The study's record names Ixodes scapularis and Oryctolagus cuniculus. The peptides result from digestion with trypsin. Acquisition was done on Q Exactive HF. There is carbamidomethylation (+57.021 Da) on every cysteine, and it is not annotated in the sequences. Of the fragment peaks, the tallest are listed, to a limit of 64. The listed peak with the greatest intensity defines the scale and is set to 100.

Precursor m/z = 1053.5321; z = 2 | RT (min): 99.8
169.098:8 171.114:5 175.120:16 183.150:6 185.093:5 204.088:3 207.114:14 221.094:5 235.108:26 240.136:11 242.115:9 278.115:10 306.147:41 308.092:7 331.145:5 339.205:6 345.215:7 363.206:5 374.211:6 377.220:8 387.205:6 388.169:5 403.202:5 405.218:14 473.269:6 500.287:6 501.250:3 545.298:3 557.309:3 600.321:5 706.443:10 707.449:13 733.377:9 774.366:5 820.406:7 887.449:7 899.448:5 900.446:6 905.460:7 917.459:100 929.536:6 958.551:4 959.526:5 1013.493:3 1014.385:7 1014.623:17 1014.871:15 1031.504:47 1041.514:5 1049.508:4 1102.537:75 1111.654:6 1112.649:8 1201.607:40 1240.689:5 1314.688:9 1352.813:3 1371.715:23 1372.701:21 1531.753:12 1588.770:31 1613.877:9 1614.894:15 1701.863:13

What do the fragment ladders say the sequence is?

The precursor appears at m/z 1053.5321 with charge 2+; its neutral mass is 2105.050 Da.

y ions: C-terminus first, starting mass water plus a proton (19.018):
y1 175.120: +156.102 = R
y 733.377: +558.257 = residues not identified by this step
y 820.406: +87.029 = S
y 917.459: +97.053 = P
y 1031.504: +114.045 = N
y 1102.537: +71.033 = A
y 1201.607: +99.070 = V
y 1314.688: +113.081 = L/I
y 1371.715: +57.027 = G
y 1531.753: +160.038 = C(+57.02)
y 1588.770: +57.017 = G
y 1701.863: +113.093 = L/I
The gap from the last y ion to the whole peptide (MH+) is 404.19, which corresponds to residues not identified by this step

b series, N-terminal end first, starting from the mass of a proton (1.007):
b2 235.108: +234.101 = possibly A + Y, or F + S, or H + P (order not shown)
b3 306.147: +71.039 = A
b4 405.218: +99.071 = V
b 905.460: +500.242 = residues not identified by this step

Combined: (234.101 Da)AVLGCGLVANPS(558.257 Da)R. These steps give only the mass of each gap. Leu and Ile weigh the same, so both are written L.

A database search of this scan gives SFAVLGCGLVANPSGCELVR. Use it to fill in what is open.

The gap of 234.101 is SF, calculated 234.100.
The gap of 558.257 is GC[Carbamidomethyl]ELV, calculated 558.247.
Calculated mass 2105.040 Da; observed 2105.050 Da.

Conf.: 0.99
Annotation: 917.46 = y8, 1102.54 = y10, 1031.50 = y9, 306.15 = b3, 1201.61 = y11, 1588.77 = y15, 235.11 = b2, 1371.72 = y13, 175.12 = y1, 405.22 = b4, 207.11 = a2, 1701.86 = y16, 1531.75 = y14, 733.38 = y6, 1314.69 = y12, 242.12 = PSG internal, 377.22 = a4, 905.46 = b9, 887.45 = b9-H2O, 820.41 = y7, 387.21 = b4-H2O, 900.45 = y8-H2O 13C, 500.29 = b5-H2O, 388.17 = LGCG internal, 171.11 = AV internal, 899.45 = y8-H2O, 774.37 = b8-H2O, 185.09 = PS internal, 331.15 = LGC internal, 557.31 = b6-H2O, 1013.49 = y9-H2O